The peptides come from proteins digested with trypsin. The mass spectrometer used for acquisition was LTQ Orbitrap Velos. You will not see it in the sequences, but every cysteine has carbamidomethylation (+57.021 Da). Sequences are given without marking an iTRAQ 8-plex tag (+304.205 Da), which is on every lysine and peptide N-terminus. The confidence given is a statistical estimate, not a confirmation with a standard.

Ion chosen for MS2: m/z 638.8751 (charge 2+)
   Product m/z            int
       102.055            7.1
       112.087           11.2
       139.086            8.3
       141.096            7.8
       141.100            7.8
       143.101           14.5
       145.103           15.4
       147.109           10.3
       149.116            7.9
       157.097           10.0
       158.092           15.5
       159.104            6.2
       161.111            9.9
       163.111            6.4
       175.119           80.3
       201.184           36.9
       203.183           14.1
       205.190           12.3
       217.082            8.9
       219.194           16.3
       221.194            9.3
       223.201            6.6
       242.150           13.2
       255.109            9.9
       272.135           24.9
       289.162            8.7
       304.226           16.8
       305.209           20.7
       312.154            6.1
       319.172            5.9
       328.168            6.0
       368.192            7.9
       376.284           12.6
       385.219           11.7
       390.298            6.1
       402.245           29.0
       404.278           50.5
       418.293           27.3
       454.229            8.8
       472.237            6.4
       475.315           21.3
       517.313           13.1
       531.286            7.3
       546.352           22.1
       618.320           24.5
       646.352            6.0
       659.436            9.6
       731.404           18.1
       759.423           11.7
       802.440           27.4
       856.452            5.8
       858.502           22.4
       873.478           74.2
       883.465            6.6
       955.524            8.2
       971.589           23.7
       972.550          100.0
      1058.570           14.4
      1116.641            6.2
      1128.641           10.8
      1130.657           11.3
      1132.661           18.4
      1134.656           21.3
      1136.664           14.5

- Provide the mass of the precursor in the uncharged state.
  (m/z − 1.00728) × 2 = 1275.736 Da.

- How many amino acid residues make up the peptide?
  It contains 9 residues.

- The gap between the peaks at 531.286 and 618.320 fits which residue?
  The residue mass of serine (S) is 87.032, which matches the gap of 87.034.

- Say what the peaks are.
  175.119  y_1
289.162  y_2
402.245  y_3
531.286  y_4
618.320  y_5
731.404  y_6
802.440  y_7
873.478  y_8
404.278  b_1
475.315  b_2
546.352  b_3
659.436  b_4
158.092  y_1-NH3
272.135  y_2-NH3
385.219  y_3-NH3
856.452  y_8-NH3
376.284  a_1
217.082  internal SE
102.055  imm(E)
112.087  imm(R-NH3)

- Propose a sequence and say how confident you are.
  VAALSELNR (almost certain)

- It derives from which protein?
  Transketolase (PTTT1_LOCUS46362, A0A8J9SVE5), residues 467 to 475 (not unique: other genes encoding it, 1).

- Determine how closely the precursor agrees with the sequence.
  With a calculated m/z of 638.8800, the error comes to -7.6 ppm.

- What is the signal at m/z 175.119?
  Ion: y_1. m/z: 175.119. Corresponds to the last residue (R), charge 1+.